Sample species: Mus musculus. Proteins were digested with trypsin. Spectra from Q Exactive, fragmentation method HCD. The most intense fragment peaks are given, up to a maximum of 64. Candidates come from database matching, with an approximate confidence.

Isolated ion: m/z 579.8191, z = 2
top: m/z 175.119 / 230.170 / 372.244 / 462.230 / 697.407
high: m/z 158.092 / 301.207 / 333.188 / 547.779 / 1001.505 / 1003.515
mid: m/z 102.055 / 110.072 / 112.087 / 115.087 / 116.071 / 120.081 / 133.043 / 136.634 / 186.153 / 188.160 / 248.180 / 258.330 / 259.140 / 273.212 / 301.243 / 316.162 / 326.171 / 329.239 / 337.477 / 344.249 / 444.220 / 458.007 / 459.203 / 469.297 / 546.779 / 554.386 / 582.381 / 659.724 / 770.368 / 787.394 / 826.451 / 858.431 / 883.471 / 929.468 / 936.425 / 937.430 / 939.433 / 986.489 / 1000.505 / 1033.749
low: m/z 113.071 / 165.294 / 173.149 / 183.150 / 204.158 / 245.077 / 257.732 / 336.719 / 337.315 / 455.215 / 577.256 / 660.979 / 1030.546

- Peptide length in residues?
  Length: 9 residues.

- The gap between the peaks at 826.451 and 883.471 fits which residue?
  The residue matching the gap of 57.020 is glycine (G), residue mass 57.021.

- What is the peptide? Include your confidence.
  1) (tmt)-AAPLDEGTR (confidence 0.99)

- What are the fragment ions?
  175.119	y1 +R
333.188	y3 +GT
462.230	y4 +E
577.256	y5 +D
787.394	y7 +PL
858.431	y8 +A
301.207	b1 +(tmt)-A
372.244	b2 +A
469.297	b3 +P
582.381	b4 +L
697.407	b5 +D
826.451	b6 +E
883.471	b7 +G
158.092	y1-17
259.140	y2-17
316.162	y3-17
444.220	y4-18
770.368	y7-17
273.212	a1
344.249	a2
554.386	a4
245.077	internal DE
326.171	internal PLD
455.215	internal PLDE
102.055	imm(E)
112.087	imm(R-17)
230.170	tag ion

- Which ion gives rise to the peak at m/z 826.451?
  At m/z 826.451 the ion is b6, which denotes the first 6 residues (AAPLDE), charge 1+.